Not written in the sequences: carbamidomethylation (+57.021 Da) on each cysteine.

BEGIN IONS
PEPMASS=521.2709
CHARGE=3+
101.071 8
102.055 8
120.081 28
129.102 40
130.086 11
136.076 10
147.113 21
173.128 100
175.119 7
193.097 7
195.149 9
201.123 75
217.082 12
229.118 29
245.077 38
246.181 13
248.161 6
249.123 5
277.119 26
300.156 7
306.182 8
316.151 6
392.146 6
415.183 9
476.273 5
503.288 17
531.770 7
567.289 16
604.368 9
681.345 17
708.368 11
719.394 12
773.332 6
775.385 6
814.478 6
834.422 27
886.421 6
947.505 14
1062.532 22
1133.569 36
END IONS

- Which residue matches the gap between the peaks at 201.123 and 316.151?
  They sit 115.028 apart, and that matches asparagine (N) with deamidation (residue mass 115.027).

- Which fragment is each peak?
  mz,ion
129.102,y1-H2O
130.086,y1-NH3
147.113,y1
173.128,a2
201.123,b2
229.118,N[+0.9840]I internal
248.161,y2
300.156,N[+0.9840]IA internal
316.151,b3
415.183,N[+0.9840]IAD internal
476.273,y4
531.770,y9²⁺
567.289,y10²⁺
604.368,y5
681.345,y12²⁺
719.394,y6
834.422,y7
947.505,y8
1062.532,y9
1133.569,y10

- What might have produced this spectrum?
  TVN[+0.9840]IADIDDKDLTK [99%]

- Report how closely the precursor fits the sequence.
  The error is +1.7 ppm relative to the theoretical m/z of 521.2700.

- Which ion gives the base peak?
  m/z 173.128 represents a2, namely the first 2 residues (TV), charge 1+, minus CO.

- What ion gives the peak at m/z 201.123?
  The annotation at m/z 201.123 is b2, which stands for the first 2 residues (TV), charge 1+.

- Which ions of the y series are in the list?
  y1, y2, y4, y5, y6, y7, y8, y9, y10 and y12.